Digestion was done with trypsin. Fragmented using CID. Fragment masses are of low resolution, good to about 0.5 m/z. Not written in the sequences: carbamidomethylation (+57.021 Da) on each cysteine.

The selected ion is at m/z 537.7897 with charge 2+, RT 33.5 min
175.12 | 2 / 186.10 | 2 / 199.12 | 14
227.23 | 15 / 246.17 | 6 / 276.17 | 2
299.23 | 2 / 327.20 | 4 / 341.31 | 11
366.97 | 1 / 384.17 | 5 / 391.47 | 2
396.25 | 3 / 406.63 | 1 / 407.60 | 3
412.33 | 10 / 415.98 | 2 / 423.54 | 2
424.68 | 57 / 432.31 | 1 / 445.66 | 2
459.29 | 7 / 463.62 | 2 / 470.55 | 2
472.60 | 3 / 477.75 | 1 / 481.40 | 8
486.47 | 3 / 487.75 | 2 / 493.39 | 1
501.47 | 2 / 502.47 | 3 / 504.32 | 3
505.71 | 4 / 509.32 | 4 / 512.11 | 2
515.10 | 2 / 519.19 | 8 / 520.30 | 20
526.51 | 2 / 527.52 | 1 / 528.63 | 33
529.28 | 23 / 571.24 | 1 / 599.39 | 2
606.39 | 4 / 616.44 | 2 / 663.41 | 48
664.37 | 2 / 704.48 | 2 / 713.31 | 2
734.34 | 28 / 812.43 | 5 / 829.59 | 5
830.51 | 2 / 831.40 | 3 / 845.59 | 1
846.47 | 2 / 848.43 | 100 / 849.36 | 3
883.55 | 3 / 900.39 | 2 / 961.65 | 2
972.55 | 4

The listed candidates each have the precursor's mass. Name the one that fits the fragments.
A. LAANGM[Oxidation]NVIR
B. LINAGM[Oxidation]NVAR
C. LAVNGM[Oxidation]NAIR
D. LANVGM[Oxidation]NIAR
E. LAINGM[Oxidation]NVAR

Result: B, LINAGM[Oxidation]NVAR. For the b and y ions, the match counts are 6 for A, 16 for B, 6 for C, 8 for D and 12 for E.

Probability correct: 99%
Ion assignments: 199.12 [a2]; 227.23 [b2]; 246.17 [y2]; 327.20 [y3-H2O]; 341.31 [b3]; 412.33 [b4]; 424.68 [y8^2+]; 459.29 [y4]; 481.40 [y9^2+]; 528.63 [precursor-H2O^2+]; 599.39 [b6-NH3]; 606.39 [y5]; 663.41 [y6]; 664.37 [y6 M+1]; 734.34 [y7]; 812.43 [b8-NH3]; 829.59 [b8]; 831.40 [y8-NH3]; 848.43 [y8]; 849.36 [y8 M+1]; 883.55 [b9-NH3]; 900.39 [b9]